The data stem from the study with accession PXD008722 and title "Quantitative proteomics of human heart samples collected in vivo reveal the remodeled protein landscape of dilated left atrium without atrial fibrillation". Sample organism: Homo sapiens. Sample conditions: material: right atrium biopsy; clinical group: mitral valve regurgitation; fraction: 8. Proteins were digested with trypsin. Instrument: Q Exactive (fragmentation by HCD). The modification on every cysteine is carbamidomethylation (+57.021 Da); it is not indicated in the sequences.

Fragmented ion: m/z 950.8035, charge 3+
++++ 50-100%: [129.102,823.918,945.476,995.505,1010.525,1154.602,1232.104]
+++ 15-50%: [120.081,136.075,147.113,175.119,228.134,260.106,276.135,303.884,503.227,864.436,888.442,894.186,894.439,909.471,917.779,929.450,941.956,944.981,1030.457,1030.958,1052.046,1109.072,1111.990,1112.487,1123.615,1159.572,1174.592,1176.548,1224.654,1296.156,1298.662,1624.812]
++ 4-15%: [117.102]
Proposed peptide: VCKDMNLTLEPEIMPAATDNRYIR [90%]
PTMs: only the fixed ones
Theoretical neutral mass: 2849.3874 Da
Share of listed intensity explained: 49%
Cleavages seen: 11 of 23
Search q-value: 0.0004
Order not shown by the fragments: P11-I23
Ion assignments: 136.075 = imm Y | 175.119 = y1 | 228.134 = internal NL | 260.106 = b2 | 503.227 = b4 | 823.918 = y14++ | 864.436 = y22+++ | 888.442 = y15++ | 917.779 = y23+++ | 944.981 = y16++ | 945.476 = y16++ isotope | 995.505 = y17++ | 1052.046 = y18++ | 1109.072 = y19++ | 1174.592 = y20++ | 1232.104 = y21++ | 1296.156 = y22++